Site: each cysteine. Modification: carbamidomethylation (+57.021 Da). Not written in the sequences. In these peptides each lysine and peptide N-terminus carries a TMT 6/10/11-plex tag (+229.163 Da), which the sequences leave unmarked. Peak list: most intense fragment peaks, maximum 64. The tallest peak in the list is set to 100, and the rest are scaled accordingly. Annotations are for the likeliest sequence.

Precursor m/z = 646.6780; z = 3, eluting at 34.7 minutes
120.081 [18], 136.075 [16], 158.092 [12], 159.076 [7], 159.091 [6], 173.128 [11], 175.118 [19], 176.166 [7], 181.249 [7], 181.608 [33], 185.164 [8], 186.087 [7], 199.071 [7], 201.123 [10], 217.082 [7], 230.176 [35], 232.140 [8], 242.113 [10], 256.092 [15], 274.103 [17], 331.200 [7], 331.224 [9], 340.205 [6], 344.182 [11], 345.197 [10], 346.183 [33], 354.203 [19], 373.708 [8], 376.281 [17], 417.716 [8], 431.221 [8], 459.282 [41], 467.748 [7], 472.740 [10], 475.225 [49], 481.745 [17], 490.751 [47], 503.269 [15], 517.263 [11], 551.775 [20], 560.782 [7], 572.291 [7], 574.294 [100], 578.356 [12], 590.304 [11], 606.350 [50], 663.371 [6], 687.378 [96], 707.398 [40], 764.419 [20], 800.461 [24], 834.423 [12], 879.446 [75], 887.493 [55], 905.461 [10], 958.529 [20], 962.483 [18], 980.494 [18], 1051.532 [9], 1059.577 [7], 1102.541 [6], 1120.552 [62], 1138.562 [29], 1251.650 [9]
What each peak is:
y(1) +R: 175.118
y(2) +G: 232.140
y(3) +N: 346.183
y(4) +E: 475.225
y(5) +V: 574.294
y(6) +L: 687.378
y(7) +L: 800.461
y(8) +S: 887.493
y(9) +A: 958.529
y(10) +T: 1059.577
b(1) +T: 331.224
b(2) +Q: 459.282
b(3) +F: 606.350
b(4) +T: 707.398
b(5) +G: 764.419
b(6) +D: 879.446
b(7) +T: 980.494
b(8) +A: 1051.532
b(9) +S: 1138.562
b(10) +L: 1251.650
y(1)-17: 158.092
b(7)-18: 962.483
b(9)-18: 1120.552
a(3): 578.356
internal TG: 159.076
internal SL-28: 173.128
internal DT-18: 199.071
internal SL: 201.123
internal DT: 217.082
internal TGD-18: 256.092
internal TGD: 274.103
F immonium: 120.081
Peptide matches:
#1 TQFTGDTASLLVENGR | high
PTMs: only the fixed ones
Molecular formula: C80[13C]4H137N22[15N]O29
Precursor mass error: +3.3 ppm
Explained intensity: 69%
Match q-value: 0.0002
From protein: Outer membrane protein assembly factor BamC (bamC, P0A903)
Protein positions: 97-112
Organism: Escherichia coli
Precursor neutral mass: 1937.012 Da
Residues whose order the peaks leave open: none

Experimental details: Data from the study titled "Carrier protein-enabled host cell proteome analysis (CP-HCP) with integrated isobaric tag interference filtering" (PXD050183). In terms of species, the sample is from Escherichia coli. The protease used was trypsin. MS/MS on Orbitrap Fusion, fragmentation by HCD.